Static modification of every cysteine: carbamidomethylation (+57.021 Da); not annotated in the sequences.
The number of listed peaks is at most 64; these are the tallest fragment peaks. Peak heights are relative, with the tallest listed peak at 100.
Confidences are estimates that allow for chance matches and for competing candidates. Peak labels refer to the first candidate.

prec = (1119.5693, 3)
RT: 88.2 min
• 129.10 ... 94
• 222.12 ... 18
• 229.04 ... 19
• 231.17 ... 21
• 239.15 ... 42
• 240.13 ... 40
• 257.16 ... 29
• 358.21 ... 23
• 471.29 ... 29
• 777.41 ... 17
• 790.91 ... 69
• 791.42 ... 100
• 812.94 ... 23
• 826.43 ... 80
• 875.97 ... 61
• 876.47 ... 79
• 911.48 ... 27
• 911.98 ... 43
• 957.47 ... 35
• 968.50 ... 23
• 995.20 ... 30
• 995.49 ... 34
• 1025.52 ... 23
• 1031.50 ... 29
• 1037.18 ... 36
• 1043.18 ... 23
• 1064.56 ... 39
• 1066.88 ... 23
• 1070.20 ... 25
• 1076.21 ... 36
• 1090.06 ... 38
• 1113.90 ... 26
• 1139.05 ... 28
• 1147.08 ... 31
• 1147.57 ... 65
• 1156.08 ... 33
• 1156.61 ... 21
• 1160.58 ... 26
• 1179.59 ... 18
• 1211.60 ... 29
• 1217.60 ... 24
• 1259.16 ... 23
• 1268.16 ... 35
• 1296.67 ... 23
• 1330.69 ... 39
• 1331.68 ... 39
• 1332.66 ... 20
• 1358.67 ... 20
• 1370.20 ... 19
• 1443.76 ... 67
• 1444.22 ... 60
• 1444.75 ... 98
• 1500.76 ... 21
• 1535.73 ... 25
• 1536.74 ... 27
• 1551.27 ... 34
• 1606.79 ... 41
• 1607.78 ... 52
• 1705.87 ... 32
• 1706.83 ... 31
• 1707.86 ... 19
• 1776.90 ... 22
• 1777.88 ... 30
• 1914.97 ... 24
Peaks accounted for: 231.17 [y(2)] | 1064.56 [y(10)] | 1179.59 [y(11)] | 1535.73 [y(14)] | 1606.79 [y(15)] | 1776.90 [y(17)] | 957.47 [y(18)(2+)] | 257.16 [b(2)] | 358.21 [b(3)] | 471.29 [b(4)] | 1160.58 [b(11)] | 1217.60 [b(12)] | 1330.69 [b(13)] | 1443.76 [b(14)] | 790.91 [b(15)(2+)] | 826.43 [b(16)(2+)] | 875.97 [b(17)(2+)] | 911.48 [b(18)(2+)] | 968.50 [b(19)(2+)] | 1025.52 [b(20)(2+)] | 1147.08 [b(22)(2+)] | 1090.06 [y(21)-H2O(2+)] | 239.15 [b(2)-H2O] | 240.13 [b(2)-NH3] | 1259.16 [b(24)-NH3(2+)] | 1113.90 [precursor-NH3(3+)] | 791.42 [b(15)(2+) M+1] | 876.47 [b(17)(2+) M+1] | 911.98 [b(18)(2+) M+1] | 1147.57 [b(22)(2+) M+1] | 1536.74 [y(14) M+1] | 1607.78 [y(15) M+1]
Best candidate: KQTIGNSCGTIGLIHAVANNQDKLGFEDGSVL 99%
Modified residues: only the fixed ones
Error: +0.9 ppm
Bond coverage: 16 of 31
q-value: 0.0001
Neutral mass: 3355.686 Da

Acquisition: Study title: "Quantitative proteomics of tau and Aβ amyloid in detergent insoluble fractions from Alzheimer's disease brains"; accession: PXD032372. Species of origin: Homo sapiens. The proteins were cleaved with Lys-N. Instrument = Orbitrap Eclipse; fragmentation = HCD.